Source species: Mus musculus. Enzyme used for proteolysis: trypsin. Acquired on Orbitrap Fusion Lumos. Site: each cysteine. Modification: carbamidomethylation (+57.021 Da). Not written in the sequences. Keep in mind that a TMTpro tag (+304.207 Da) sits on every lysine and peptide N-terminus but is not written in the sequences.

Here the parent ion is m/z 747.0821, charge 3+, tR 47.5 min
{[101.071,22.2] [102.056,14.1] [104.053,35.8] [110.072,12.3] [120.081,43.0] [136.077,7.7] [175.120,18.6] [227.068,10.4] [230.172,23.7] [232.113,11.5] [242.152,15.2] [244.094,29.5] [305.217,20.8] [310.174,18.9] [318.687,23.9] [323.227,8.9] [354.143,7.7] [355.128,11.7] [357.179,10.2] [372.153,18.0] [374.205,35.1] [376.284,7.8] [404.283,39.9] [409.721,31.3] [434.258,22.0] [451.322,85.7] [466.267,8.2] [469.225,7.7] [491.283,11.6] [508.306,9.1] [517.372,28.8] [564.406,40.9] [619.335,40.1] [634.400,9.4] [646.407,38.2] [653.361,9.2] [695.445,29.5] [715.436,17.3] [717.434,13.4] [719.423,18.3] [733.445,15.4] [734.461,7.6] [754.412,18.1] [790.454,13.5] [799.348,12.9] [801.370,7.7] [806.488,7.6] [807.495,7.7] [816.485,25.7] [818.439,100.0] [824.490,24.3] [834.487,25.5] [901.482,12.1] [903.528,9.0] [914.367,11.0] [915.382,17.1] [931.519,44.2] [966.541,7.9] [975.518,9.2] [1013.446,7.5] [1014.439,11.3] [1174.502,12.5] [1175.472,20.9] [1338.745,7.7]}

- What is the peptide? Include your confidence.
  EGQQAIQDQLEMLK
ID confidence: very strong, 99%

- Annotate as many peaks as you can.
  451.322 (y1), 564.406 (y2), 695.445 (y3), 824.490 (y4), 434.258 (b1), 491.283 (b2), 619.335 (b3), 818.439 (b5), 931.519 (b6), 806.488 (y4-H2O), 903.528 (a6), 357.179 (internal IQD), 372.153 (internal QDQ), 101.071 (imm. Q), 102.056 (imm. E), 104.053 (imm. M), 305.217 (tag ion), 807.495 (y4-H2O isotope)
Probably mixed in: VLESTMVCVDNSEYMR, 3+, precursor 746.36. Ions: 175.120 (y1), 469.225 (y3), 517.372 (b2), 646.407 (b3), 733.445 (b4), 799.348 (y6), 834.487 (b5), 914.367 (y7)